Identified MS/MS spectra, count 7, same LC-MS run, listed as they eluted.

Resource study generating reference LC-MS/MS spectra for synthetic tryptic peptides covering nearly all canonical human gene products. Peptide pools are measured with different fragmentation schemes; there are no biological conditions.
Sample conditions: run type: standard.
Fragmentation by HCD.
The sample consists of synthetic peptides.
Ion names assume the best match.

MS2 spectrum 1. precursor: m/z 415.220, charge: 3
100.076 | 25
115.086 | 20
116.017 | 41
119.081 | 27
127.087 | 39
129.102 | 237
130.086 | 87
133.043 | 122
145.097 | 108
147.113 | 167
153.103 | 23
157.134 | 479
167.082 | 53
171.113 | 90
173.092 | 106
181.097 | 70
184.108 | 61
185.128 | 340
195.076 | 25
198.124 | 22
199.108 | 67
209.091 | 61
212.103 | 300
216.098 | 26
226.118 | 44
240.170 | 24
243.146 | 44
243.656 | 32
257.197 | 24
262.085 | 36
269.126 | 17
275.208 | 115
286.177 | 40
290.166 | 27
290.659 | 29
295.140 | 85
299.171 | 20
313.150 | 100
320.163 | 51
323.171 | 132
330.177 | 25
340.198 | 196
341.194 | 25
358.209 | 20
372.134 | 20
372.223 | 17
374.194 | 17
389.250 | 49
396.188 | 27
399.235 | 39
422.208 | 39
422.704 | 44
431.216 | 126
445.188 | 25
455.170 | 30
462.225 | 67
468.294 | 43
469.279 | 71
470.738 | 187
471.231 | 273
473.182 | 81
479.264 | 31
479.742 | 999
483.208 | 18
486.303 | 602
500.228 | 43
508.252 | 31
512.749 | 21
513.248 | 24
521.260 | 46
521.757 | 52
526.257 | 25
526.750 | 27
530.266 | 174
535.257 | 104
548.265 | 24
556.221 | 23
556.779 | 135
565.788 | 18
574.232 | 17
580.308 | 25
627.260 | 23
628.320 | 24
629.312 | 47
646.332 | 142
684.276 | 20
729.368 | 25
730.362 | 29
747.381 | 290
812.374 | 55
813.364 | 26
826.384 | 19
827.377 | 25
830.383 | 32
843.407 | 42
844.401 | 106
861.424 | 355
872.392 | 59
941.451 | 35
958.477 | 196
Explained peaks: 147.11 y1 | 275.21 y2 | 389.25 y3 | 486.30 y4 | 243.66 y4^2 | 646.33 y5 | 747.38 y6 | 374.19 y6^2 | 861.42 y7 | 431.22 y7^2 | 958.48 y8 | 479.74 y8^2 | 320.16 y8^3 | 530.27 y9^2 | 565.79 y10^2 | 185.13 b2 | 286.18 b3 | 129.10 y1-18 | 130.09 y1-17 | 257.20 y2-18 | 372.22 y3-17 | 468.29 y4-18 | 469.28 y4-17 | 629.31 y5-17 | 729.37 y6-18 | 730.36 y6-17 | 843.41 y7-18 | 844.40 y7-17 | 422.21 y7-18^2 | 422.70 y7-17^2 | 941.45 y8-17 | 470.74 y8-18^2 | 471.23 y8-17^2 | 521.26 y9-18^2 | 521.76 y9-17^2 | 556.78 y10-18^2 | 479.26 b5-18 | 580.31 b6-18 | 157.13 a2 | 145.10 internal AT-28 | 171.11 internal TP-28 | 173.09 internal AT | 181.10 internal TP-18 | 184.11 internal PN-28 | 199.11 internal TP | 212.10 internal PN | 216.10 internal NT | 243.15 internal NK | 262.09 internal TC[Carbamidomethyl] | 295.14 internal TPN-18 | 313.15 internal TPN | 340.20 internal PNK | 372.13 internal C[Carbamidomethyl]PN | 473.18 internal PNTC[Carbamidomethyl] | 500.23 internal C[Carbamidomethyl]PNK | 684.28 internal PNTC[Carbamidomethyl]PN | 133.04 imm. C(cam)
Ranked matches:
#1 LATPNTC[Carbamidomethyl]PNKK | 99%

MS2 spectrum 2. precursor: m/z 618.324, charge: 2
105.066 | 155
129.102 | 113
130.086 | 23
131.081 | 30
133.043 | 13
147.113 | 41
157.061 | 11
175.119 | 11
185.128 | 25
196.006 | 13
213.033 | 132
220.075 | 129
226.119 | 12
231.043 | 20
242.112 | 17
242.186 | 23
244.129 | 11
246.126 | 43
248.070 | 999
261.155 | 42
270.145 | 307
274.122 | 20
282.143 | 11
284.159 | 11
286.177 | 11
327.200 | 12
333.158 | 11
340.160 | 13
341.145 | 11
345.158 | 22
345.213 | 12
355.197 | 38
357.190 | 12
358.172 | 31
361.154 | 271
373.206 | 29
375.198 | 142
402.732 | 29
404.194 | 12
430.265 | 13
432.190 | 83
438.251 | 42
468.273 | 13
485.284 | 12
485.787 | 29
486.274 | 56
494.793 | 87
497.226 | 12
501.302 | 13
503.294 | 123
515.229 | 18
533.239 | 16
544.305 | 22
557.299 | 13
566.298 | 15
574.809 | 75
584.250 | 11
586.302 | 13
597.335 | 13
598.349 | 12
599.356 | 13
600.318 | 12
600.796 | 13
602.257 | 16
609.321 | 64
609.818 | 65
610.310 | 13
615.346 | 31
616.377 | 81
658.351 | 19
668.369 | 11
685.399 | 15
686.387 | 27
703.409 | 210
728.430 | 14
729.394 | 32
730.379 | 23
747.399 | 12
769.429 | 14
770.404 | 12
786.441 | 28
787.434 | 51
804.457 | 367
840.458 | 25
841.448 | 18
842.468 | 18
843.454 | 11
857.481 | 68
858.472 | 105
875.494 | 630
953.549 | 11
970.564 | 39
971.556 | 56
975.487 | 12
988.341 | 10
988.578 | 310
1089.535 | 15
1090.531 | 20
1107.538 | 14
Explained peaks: 147.11 y1 | 261.16 y2 | 375.20 y3 | 503.29 y4 | 616.38 y5 | 703.41 y6 | 804.46 y7 | 402.73 y7^2 | 875.49 y8 | 438.25 y8^2 | 988.58 y9 | 494.79 y9^2 | 574.81 y10^2 | 248.07 b2 | 361.15 b3 | 432.19 b4 | 533.24 b5 | 975.49 b9 | 1089.54 b10 | 129.10 y1-18 | 130.09 y1-17 | 244.13 y2-17 | 357.19 y3-18 | 358.17 y3-17 | 485.28 y4-18 | 599.36 y5-17 | 685.40 y6-18 | 686.39 y6-17 | 786.44 y7-18 | 787.43 y7-17 | 857.48 y8-18 | 858.47 y8-17 | 970.56 y9-18 | 971.56 y9-17 | 485.79 y9-18^2 | 566.30 y10-17^2 | 515.23 b5-18 | 602.26 b6-18 | 220.08 a2 | 333.16 a3 | 404.19 a4 | 609.32 p-18^2 | 185.13 internal IA | 242.19 internal LK | 246.13 internal C[Carbamidomethyl]I-28 | 274.12 internal C[Carbamidomethyl]I | 286.18 internal IAT | 345.16 internal C[Carbamidomethyl]IA | 373.21 internal IATS | 430.27 internal TSLK | 133.04 imm. C(cam) | 609.82 p-18^2+i | 1090.53 b10+i
Ranked matches:
#1 SC[Carbamidomethyl]IATSLKNNK | 99%

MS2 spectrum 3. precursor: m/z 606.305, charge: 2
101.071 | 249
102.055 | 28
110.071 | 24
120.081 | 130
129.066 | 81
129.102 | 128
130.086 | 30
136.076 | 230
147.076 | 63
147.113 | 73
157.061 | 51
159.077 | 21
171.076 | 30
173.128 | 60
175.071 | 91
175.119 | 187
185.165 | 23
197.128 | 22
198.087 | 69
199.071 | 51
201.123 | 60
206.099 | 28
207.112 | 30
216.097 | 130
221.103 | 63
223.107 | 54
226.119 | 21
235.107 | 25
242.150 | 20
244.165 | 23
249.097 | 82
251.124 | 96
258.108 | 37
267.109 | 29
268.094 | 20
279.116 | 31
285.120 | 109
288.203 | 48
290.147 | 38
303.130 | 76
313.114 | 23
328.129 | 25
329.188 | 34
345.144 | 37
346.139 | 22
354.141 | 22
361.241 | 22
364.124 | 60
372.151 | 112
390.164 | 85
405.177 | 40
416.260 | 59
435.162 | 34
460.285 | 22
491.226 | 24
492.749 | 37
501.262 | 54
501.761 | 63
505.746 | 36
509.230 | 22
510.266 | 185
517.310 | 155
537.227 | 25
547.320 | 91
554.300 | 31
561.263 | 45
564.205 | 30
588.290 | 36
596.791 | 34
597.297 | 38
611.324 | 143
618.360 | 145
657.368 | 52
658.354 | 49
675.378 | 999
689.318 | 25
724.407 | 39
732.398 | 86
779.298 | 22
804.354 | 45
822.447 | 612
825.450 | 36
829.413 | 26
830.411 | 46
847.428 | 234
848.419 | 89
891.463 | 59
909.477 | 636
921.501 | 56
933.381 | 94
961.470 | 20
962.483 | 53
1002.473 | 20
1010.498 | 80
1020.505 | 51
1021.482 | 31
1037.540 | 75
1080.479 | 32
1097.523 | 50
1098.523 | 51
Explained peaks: 175.12 y1 | 288.20 y2 | 416.26 y3 | 517.31 y4 | 618.36 y5 | 675.38 y6 | 822.45 y7 | 909.48 y8 | 1037.54 y9 | 175.07 b2 | 303.13 b3 | 390.16 b4 | 537.23 b5 | 657.37 y6-18 | 658.35 y6-17 | 329.19 y6-18^2 | 891.46 y8-18 | 1020.51 y9-17 | 510.27 y9-18^2 | 157.06 b2-18 | 285.12 b3-18 | 372.15 b4-18 | 147.08 a2 | 597.30 p-18^2 | 159.08 internal GT | 198.09 internal SQ-18 | 207.11 internal SF-28 | 216.10 internal SQ | 235.11 internal SF | 242.15 internal QL | 101.07 imm. Q | 120.08 imm. F
Ranked matches:
#1 SSQSFGTTQLR | 99%

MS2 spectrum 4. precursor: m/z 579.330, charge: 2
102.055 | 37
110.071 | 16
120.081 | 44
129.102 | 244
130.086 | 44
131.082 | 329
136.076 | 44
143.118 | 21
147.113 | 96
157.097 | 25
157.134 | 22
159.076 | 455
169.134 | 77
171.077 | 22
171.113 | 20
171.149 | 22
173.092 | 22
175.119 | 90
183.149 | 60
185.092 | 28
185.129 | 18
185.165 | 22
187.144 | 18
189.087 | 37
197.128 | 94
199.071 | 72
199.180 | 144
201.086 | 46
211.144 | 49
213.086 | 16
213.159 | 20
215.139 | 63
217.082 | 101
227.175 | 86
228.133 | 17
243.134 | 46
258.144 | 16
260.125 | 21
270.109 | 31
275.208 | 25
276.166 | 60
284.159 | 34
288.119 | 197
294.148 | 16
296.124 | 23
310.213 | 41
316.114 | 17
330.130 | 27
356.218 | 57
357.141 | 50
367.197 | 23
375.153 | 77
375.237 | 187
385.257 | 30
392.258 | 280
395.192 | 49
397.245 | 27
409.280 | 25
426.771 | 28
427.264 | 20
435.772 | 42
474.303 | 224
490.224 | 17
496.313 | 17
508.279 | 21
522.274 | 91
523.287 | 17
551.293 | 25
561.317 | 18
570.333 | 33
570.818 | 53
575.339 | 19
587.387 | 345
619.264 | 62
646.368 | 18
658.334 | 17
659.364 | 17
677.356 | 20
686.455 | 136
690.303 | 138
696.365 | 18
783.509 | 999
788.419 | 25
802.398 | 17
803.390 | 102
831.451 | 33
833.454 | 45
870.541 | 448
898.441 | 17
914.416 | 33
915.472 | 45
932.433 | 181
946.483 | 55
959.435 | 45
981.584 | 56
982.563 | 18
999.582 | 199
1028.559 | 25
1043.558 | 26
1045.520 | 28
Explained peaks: 175.12 y1 | 276.17 y2 | 375.24 y3 | 474.30 y4 | 587.39 y5 | 686.46 y6 | 783.51 y7 | 392.26 y7^2 | 870.54 y8 | 435.77 y8^2 | 999.58 y9 | 159.08 b2 | 288.12 b3 | 375.15 b4 | 426.77 y8-18^2 | 427.26 y8-17^2 | 982.56 y9-17 | 270.11 b3-18 | 357.14 b4-18 | 131.08 a2 | 260.13 a3 | 570.82 p-17^2 | 157.10 internal SP-28 | 169.13 internal PV-28 | 173.09 internal AE-28 | 185.09 internal SP | 185.17 internal VL-28 | 189.09 internal ES-28 | 197.13 internal PV | 199.07 internal ES-18 | 201.09 internal AE | 213.16 internal VL | 217.08 internal ES | 284.16 internal SPV | 310.21 internal PVL | 397.25 internal SPVL | 409.28 internal PVLV | 102.06 imm. E
Ranked matches:
#1 SAESPVLVVTR | 99%

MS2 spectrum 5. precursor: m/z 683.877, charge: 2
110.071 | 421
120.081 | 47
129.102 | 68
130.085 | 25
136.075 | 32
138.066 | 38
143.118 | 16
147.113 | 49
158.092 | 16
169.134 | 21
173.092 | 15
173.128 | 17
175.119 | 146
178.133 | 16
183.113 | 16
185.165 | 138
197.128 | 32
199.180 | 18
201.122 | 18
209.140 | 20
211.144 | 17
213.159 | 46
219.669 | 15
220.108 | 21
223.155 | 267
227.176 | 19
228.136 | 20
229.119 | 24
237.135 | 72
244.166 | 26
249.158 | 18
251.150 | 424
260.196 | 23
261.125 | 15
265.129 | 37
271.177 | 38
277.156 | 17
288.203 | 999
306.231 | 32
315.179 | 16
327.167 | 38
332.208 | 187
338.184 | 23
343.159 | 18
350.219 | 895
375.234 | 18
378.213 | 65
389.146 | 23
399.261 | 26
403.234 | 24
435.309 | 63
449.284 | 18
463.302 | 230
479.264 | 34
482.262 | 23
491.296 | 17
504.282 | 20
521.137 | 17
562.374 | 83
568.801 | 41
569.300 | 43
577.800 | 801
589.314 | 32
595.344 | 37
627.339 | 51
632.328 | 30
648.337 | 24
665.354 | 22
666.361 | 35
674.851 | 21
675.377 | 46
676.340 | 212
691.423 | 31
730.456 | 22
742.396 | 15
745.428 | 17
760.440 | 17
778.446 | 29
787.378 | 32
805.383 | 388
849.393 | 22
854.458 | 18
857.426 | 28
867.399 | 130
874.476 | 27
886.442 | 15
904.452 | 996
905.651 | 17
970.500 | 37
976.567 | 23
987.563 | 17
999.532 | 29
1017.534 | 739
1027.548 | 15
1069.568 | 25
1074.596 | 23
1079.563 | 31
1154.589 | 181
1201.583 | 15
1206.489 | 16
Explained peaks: 175.12 y1 | 288.20 y2 | 403.23 y3 | 589.31 y4 | 676.34 y5 | 805.38 y6 | 904.45 y7 | 1017.53 y8 | 1154.59 y9 | 577.80 y9^2 | 627.34 y10^2 | 213.16 b2 | 350.22 b3 | 463.30 b4 | 562.37 b5 | 778.45 b7 | 158.09 y1-17 | 271.18 y2-17 | 787.38 y6-18 | 886.44 y7-18 | 999.53 y8-18 | 568.80 y9-18^2 | 332.21 b3-18 | 760.44 b7-18 | 185.17 a2 | 435.31 a4 | 201.12 internal VE-28 | 209.14 internal VH-28 | 223.16 internal HL-28 | 229.12 internal VE | 237.14 internal VH | 251.15 internal HL | 389.15 internal SWD | 449.28 internal VHLV | 479.26 internal HLVE | 110.07 imm. H | 569.30 y9-18^2+i
Ranked matches:
#1 LVHLVESWDLR | 99%

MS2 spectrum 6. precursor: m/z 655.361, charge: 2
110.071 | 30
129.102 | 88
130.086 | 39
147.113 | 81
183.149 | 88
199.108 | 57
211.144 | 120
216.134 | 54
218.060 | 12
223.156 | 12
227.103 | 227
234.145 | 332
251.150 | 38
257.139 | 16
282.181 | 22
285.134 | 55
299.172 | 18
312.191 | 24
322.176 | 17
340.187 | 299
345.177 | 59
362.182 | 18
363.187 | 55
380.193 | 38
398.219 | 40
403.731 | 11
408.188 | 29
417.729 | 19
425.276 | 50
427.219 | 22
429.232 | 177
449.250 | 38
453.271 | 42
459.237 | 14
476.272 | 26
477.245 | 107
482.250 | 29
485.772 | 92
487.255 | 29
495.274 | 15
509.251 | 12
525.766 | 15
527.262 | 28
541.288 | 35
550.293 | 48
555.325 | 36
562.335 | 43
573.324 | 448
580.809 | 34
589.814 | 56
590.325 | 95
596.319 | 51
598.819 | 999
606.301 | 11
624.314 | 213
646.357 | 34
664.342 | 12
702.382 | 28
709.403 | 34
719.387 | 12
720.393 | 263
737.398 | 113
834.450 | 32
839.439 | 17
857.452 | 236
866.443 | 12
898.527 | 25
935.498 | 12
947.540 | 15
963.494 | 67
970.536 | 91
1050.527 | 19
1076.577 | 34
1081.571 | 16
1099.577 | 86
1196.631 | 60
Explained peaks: 147.11 y1 | 234.15 y2 | 363.19 y3 | 476.27 y4 | 573.32 y5 | 720.39 y6 | 857.45 y7 | 429.23 y7^2 | 970.54 y8 | 485.77 y8^2 | 1099.58 y9 | 550.29 y9^2 | 1196.63 y10 | 598.82 y10^2 | 211.14 b2 | 340.19 b3 | 453.27 b4 | 590.33 b5 | 737.40 b6 | 834.45 b7 | 417.73 b7^2 | 947.54 b8 | 1076.58 b9 | 129.10 y1-18 | 130.09 y1-17 | 216.13 y2-18 | 345.18 y3-18 | 702.38 y6-18 | 839.44 y7-18 | 1081.57 y9-18 | 541.29 y9-18^2 | 589.81 y10-18^2 | 322.18 b3-18 | 719.39 b6-18 | 183.15 a2 | 312.19 a3 | 425.28 a4 | 562.34 a5 | 709.40 a6 | 646.36 p-18^2 | 199.11 internal PE-28 | 223.16 internal IH-28 | 227.10 internal PE | 251.15 internal IH | 257.14 internal HF-28 | 285.13 internal HF | 362.18 internal EIH-18 | 380.19 internal EIH | 398.22 internal IHF | 427.22 internal PLES | 477.25 internal PEIH | 487.26 internal FPLE | 495.27 internal IHFP | 527.26 internal EIHF | 624.31 internal PEIHF | 110.07 imm. H
Ranked matches:
#1 IPEIHFPLESK | 99%

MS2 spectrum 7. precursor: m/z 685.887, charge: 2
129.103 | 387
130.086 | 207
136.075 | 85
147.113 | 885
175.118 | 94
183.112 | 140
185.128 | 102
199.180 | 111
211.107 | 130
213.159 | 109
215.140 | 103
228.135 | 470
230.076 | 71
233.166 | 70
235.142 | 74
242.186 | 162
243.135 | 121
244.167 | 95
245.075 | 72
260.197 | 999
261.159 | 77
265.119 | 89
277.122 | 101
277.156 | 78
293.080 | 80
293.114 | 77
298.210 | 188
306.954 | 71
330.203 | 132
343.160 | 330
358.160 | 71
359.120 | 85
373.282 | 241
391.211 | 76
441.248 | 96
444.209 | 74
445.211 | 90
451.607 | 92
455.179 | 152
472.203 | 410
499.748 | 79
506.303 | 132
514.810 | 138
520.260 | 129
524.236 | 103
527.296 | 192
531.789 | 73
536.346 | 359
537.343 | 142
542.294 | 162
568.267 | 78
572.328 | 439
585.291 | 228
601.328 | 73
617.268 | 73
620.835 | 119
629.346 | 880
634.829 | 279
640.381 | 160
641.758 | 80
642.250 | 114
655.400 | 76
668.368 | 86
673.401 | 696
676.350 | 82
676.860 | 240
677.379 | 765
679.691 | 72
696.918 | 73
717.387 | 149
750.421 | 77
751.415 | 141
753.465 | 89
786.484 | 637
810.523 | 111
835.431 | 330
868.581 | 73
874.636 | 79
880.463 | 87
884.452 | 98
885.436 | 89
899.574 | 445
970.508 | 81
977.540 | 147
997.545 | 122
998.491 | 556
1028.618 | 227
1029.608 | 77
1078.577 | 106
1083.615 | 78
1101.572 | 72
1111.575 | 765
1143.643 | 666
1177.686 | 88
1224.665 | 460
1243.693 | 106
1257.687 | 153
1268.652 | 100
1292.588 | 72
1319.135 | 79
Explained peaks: 147.11 y1 | 260.20 y2 | 373.28 y3 | 536.35 y4 | 673.40 y5 | 786.48 y6 | 899.57 y7 | 1028.62 y8 | 514.81 y8^2 | 1143.64 y9 | 572.33 y9^2 | 1257.69 y10 | 629.35 y10^2 | 228.14 b2 | 343.16 b3 | 472.20 b4 | 585.29 b5 | 835.43 b7 | 998.49 b8 | 499.75 b8^2 | 1111.58 b9 | 1224.67 b10 | 129.10 y1-18 | 130.09 y1-17 | 242.19 y2-18 | 506.30 y8-17^2 | 620.84 y10-17^2 | 211.11 b2-17 | 455.18 b4-17 | 568.27 b5-17 | 444.21 a4 | 677.38 p-17^2 | 215.14 internal EL-28 | 230.08 internal ND | 243.14 internal EL | 245.08 internal DE | 277.16 internal YI | 358.16 internal DEL | 359.12 internal NDE | 527.30 internal LLHY | 136.08 imm. Y
Ranked matches:
#1 LNDELLHYILK | 99%